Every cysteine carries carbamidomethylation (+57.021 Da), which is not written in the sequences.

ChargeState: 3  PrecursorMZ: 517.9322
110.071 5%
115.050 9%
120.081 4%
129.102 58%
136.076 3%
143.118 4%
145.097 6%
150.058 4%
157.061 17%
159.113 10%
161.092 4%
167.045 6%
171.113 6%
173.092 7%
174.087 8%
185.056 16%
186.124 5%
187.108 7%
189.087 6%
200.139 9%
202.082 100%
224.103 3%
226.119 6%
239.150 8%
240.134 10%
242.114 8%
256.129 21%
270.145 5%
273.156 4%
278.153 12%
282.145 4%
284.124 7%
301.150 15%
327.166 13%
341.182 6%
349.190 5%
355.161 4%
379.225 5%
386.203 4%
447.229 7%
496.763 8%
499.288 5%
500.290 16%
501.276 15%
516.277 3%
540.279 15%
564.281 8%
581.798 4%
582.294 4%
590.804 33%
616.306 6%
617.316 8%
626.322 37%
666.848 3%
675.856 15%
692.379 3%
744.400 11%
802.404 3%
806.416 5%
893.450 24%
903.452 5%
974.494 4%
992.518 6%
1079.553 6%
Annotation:
150.058 → y1
278.153 → y2
349.190 → y3
564.281 → y5
692.379 → y6
806.416 → y7
893.450 → y8
447.229 → y8 2+
992.518 → y9
496.763 → y9 2+
1079.553 → y10
540.279 → y10 2+
590.804 → y11 2+
626.322 → y12 2+
675.856 → y13 2+
202.082 → b2
301.150 → b3
581.798 → y11-H2O 2+
582.294 → y11-NH3 2+
617.316 → y12-H2O 2+
666.848 → y13-H2O 2+
185.056 → b2-NH3
284.124 → b3-NH3
355.161 → b4-NH3
174.087 → a2
273.156 → a3
143.118 → internal VA-CO
145.097 → internal AT-CO
159.113 → internal SV-CO
161.092 → internal TS-CO
171.113 → internal VA
173.092 → internal AT
187.108 → internal SV
189.087 → internal TS
200.139 → internal AK
386.203 → internal NVAT
Proposed sequence: SNVATSVSNKSQAKM [almost certain]
Formula: C62H110N20O24S; Calculated mass: 1550.7723 Da; Explained intensity: 61%; Cleavages seen: 12 of 14; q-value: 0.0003; Protein match: Vesicular inhibitory amino acid transporter (SLC32A1, Q9H598); Protein positions: 10-24; Organism: Homo sapiens; Measured neutral mass: 1550.775 Da; Stretches of unproven order: S1-N2, S11-Q12

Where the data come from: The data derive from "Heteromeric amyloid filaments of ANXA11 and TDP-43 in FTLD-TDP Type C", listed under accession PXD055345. Sample from Homo sapiens. The sample: material: prefrontal cortex, sarkosyl-insoluble filament extract; clinical group: FTLD-TDP type C; extract: sarkosyl-insoluble, chymotrypsin digest; fraction: 2. Proteolysis: chymotrypsin. Instrument and fragmentation method: Q Exactive Plus, HCD.